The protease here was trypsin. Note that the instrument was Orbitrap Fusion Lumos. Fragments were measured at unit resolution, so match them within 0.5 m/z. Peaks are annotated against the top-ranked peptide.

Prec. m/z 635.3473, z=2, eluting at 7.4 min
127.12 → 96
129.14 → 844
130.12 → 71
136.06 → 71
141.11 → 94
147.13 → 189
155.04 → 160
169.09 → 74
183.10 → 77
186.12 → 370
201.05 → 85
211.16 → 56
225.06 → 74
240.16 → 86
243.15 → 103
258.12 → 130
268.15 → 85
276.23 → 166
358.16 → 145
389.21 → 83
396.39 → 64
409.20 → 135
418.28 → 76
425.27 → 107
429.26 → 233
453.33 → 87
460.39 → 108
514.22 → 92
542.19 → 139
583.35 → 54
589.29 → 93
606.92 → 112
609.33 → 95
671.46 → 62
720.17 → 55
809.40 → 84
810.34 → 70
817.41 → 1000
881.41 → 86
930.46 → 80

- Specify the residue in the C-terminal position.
  Lysine, K.

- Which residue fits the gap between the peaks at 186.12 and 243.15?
  Delta = 57.03; match: glycine (G) (residue mass 57.02).

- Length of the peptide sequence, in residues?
  A total of 12 residues.

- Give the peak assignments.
  147.13 = y1 +K, 276.23 = y2 +E, 389.21 = y3 +I, 460.39 = y4 +A, 589.29 = y5 +E, 817.41 = y7 +PM, 409.20 = y7 2+, 930.46 = y8 +L, 514.22 = y9 2+ +P, 606.92 = y11 2+ +KG, 186.12 = b2 +GK, 243.15 = b3 +G, 453.33 = b5 +PL, 881.41 = b9, 129.14 = y1-H2O, 258.12 = y2-H2O, 169.09 = b2-NH3, 225.06 = b3-H2O, 425.27 = a5

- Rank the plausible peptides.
  GKGPLPMEAIEK 0.99

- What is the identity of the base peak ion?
  m/z 817.41 is due to y7, that is, the last 7 residues (PMEAIEK), charge 1+.

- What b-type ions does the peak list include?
  b2, b3, b5 and b9.

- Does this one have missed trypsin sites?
  The count is 1, after K2.

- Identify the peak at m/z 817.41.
  For m/z 817.41, the assignment is y7: the last 7 residues (PMEAIEK), charge 1+.